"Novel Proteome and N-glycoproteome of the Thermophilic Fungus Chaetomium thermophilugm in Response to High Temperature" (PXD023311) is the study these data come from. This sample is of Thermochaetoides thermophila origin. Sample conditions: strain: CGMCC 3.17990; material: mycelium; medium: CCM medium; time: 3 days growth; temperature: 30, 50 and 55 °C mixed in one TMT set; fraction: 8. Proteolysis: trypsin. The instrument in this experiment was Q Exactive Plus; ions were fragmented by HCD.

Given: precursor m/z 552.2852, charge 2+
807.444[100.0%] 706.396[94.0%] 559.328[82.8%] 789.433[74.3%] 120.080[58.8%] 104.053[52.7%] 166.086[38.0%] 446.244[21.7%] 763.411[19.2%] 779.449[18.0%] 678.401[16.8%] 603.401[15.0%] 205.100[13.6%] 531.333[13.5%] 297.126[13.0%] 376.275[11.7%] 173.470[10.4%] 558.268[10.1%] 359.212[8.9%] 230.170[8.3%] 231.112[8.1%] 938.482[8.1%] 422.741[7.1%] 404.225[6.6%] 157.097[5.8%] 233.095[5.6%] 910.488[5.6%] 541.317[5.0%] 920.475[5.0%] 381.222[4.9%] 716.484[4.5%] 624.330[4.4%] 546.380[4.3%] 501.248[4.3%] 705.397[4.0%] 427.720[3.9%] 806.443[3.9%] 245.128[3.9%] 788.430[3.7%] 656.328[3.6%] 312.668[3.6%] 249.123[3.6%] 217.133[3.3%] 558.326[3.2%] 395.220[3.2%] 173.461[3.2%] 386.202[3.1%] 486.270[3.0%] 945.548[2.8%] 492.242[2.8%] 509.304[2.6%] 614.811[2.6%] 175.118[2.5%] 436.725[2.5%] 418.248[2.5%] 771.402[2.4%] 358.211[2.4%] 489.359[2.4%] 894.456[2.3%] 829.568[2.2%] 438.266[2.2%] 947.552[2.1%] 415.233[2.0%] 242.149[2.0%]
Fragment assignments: 166.086 y1 +F, 297.126 y2 +M, 359.212 b1 +(tmt)-E, 446.244 b2 +S, 559.328 b3 +L, 706.396 b4 +F, 807.444 b5 +T, 938.482 b6 +M, 541.317 b3-H2O, 789.433 b5-H2O, 920.475 b6-H2O, 418.248 a2, 531.333 a3, 678.401 a4, 779.449 a5, 910.488 a6, 205.100 internal TM-CO, 231.112 internal FT-H2O, 233.095 internal TM, 249.123 internal FT, 104.053 immonium M, 120.080 immonium F, 230.170 tag ion
Proposed sequence: (tmt)-ESLFTMF - 99%
Chemical formula: C49[13C]4H79N8[15N]O14S
Matched intensity: 78%
Cleavages seen: 6 of 6
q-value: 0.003
Protein: MYND-type domain-containing protein (CTHT_0018760, G0S2W8)
Protein positions: 984-990
Neutral mass: 1102.556 Da